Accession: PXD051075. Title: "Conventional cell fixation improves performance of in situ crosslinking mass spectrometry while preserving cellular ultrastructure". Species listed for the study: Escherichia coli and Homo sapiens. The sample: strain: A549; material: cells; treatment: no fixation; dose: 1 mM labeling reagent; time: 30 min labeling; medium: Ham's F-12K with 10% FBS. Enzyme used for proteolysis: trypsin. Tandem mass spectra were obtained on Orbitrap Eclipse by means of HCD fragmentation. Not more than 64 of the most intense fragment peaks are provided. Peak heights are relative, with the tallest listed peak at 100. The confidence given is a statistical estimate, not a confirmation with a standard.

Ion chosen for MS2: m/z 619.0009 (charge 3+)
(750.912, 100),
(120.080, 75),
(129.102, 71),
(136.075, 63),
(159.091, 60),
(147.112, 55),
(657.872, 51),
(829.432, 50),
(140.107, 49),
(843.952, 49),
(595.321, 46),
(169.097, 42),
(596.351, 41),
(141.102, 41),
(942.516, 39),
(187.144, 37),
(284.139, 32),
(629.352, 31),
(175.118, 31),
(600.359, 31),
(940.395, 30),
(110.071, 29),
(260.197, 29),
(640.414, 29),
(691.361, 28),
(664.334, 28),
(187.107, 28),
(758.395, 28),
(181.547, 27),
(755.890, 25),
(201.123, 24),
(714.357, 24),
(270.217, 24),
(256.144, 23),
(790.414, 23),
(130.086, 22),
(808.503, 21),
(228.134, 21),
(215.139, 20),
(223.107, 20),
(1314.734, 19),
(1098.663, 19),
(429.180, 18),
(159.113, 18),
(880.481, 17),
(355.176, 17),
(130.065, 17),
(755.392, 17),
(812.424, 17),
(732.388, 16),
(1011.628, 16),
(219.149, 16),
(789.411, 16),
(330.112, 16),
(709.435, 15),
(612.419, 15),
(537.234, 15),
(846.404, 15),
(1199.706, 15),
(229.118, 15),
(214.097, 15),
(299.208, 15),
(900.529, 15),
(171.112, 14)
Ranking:
1. APWWDTSSGALRPVALK (99%)
Modified residues: none | Error: +1.1 ppm | Intensity explained: 36% | Bond coverage: 9 of 16 | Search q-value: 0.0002 | Source protein: Nuclear receptor subfamily 0 group B member 1 (NR0B1, P51843) | Measured neutral mass: 1853.981 Da | Order taken from the database: S8-A15
What each peak is:
ion	m/z
y1	147.11
y2	260.20
y10	1011.63
y11	1098.66
y12	1199.71
y12++	600.36
y13	1314.73
y13++	657.87
y14++	750.91
y15++	843.95
y16+++	595.32
b2	169.10
b3	355.18
y1-H2O	129.10
y1-NH3	130.09
a2	141.10
Imm-W	159.09